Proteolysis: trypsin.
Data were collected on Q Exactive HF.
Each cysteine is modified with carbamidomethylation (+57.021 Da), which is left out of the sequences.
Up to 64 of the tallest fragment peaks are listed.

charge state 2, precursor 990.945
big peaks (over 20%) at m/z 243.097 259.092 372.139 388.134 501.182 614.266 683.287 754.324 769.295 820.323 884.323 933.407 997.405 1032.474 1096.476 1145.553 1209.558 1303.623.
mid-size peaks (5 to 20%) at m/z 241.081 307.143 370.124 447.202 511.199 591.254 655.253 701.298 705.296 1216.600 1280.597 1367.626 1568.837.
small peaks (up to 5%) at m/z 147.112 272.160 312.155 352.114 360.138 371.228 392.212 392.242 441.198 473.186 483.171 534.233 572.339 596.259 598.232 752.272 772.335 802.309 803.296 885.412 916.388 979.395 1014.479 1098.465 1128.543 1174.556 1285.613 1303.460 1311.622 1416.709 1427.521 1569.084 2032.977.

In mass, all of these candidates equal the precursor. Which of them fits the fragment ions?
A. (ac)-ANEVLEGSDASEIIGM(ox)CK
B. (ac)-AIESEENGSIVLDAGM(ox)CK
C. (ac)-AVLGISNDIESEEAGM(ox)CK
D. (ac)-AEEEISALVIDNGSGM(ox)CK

Best fit: D

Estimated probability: 99%
Annotated peaks: 501.18 is b4; 372.14 is b3; 259.09 is internal-EE; 614.27 is b5; 997.41 is y9; 754.32 is b7-H2O; 1096.48 is y10; 683.29 is b6-H2O; 933.41 is y9-CH4SO; 1303.62 is y13-CH4SO; 1032.47 is y10-CH4SO; 884.32 is y8; 820.32 is y8-CH4SO; 1209.56 is y11; 769.30 is y7; 1145.55 is y11-CH4SO; 388.13 is internal-EEE; 243.10 is b2; 1367.63 is y13; 1216.60 is y12-CH4SO; 705.30 is y7-CH4SO; 655.25 is y6; 241.08 is internal-EE-H2O; 370.12 is internal-EEE-H2O; 1280.60 is y12; 511.20 is y4; 307.14 is y2; 701.30 is b6; 447.20 is y4-CH4SO; 591.25 is y6-CH4SO; 598.23 is y5; 885.41 is b8; 483.17 is b4-H2O; 272.16 is internal-ISA; 371.23 is internal-SALV; 772.34 is b7; 596.26 is b5-H2O; 752.27 is y7-NH3; 979.40 is y9-H2O; 1416.71 is y14-CH4SO; 147.11 is y1; 534.23 is y5-CH4SO; 473.19 is a4